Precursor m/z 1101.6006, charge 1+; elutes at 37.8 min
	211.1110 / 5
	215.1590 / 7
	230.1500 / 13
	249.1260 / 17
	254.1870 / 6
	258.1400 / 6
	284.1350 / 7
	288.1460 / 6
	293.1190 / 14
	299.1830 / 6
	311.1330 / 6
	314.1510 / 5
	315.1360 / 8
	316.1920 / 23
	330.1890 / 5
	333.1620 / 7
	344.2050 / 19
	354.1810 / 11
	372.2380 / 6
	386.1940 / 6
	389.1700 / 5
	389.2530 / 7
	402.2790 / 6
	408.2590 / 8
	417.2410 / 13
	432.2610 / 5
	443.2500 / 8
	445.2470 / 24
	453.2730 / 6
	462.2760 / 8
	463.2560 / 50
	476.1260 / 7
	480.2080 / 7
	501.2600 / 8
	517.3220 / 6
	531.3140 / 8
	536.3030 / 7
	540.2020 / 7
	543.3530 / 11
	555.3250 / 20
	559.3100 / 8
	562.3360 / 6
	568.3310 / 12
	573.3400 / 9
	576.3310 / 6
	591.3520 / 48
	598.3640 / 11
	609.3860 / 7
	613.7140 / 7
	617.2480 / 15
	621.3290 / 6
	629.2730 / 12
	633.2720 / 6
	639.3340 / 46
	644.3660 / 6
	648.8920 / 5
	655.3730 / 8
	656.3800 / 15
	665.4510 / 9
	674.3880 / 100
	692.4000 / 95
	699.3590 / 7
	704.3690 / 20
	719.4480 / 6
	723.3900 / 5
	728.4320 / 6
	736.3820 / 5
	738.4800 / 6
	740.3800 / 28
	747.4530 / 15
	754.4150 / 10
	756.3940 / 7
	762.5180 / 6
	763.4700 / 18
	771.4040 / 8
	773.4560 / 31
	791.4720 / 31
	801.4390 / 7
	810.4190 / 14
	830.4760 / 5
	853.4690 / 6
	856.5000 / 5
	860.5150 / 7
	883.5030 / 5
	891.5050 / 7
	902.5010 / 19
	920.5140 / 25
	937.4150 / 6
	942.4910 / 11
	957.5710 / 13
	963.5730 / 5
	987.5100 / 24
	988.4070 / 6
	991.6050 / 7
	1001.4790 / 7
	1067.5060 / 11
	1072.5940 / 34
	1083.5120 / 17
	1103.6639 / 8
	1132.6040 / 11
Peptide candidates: {"FTITKTVEY": "very high, 99%"}
Calculated mass: 1100.5754 Da; Error: +16.3 ppm; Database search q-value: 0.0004; Measured neutral mass: 1100.593 Da; Residues the ladder does not order: F1-T2
Fragment assignments: 230.1500: internal-TK; 249.1260: b2; 293.1190: y2-H2O; 316.1920: internal-TIT; 445.2470: b4-H2O; 463.2560: b4; 573.3400: b5-H2O; 591.3520: b5; 621.3290: y5-H2O; 639.3340: y5; 674.3880: b6-H2O; 692.4000: b6; 740.3800: y6; 763.4700: a7; 773.4560: b7-H2O; 791.4720: b7; 853.4690: y7; 902.5010: b8-H2O; 920.5140: b8

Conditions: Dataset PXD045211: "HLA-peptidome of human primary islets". The sample material stems from Homo sapiens. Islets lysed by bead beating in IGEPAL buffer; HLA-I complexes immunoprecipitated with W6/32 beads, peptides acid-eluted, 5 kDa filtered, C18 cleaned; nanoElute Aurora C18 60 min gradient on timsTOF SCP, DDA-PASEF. Which protease was used? None; the peptides were measured undigested. Acquisition was done on timsTOF SCP.